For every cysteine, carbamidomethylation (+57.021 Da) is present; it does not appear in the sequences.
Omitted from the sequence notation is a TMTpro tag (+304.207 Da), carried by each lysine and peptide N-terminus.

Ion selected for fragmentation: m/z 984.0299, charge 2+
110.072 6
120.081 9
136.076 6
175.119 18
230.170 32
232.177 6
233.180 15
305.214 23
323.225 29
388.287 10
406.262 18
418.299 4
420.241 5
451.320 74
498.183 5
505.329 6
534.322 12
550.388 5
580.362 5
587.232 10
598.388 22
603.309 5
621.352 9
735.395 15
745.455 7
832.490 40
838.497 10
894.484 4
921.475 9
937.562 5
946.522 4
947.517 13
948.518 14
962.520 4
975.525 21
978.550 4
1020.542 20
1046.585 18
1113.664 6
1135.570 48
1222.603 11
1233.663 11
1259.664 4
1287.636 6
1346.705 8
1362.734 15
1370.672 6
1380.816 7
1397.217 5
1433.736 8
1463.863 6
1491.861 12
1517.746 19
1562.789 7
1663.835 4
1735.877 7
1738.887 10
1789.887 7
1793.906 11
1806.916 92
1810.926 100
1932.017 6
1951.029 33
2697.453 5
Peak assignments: 451.320 (y1), 598.388 (y2), 745.455 (y3), 832.490 (y4), 947.517 (y5), 1046.585 (y6), 1346.705 (y8), 1433.736 (y9), 406.262 (b1), 534.322 (b2), 621.352 (b3), 735.395 (b4), 921.475 (b5), 1020.542 (b6), 1135.570 (b7), 1222.603 (b8), 975.525 (precursor-NH3 2+), 120.081 (imm. F), 305.214 (cleaved tag), 948.518 (y5 13C)
ID: TQSNWVDSFFK [very high]
PTMs: only the fixed ones; Molecular formula: C79[13C]14H137N17[15N]4O25; Theoretical neutral mass: 1966.0446 Da; Precursor error: +0.4 ppm; Matched intensity: 41%; Measured neutral mass: 1966.045 Da; Residues the ladder does not order: none

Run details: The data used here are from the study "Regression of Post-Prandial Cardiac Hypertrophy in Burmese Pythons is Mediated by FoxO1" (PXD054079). Species of origin: Python bivittatus. Cleavage enzyme: trypsin. Acquired on Q Exactive HF-X. These are deconvoluted peaks, so an ion of higher charge, the precursor included, can appear at its 1+ m/z.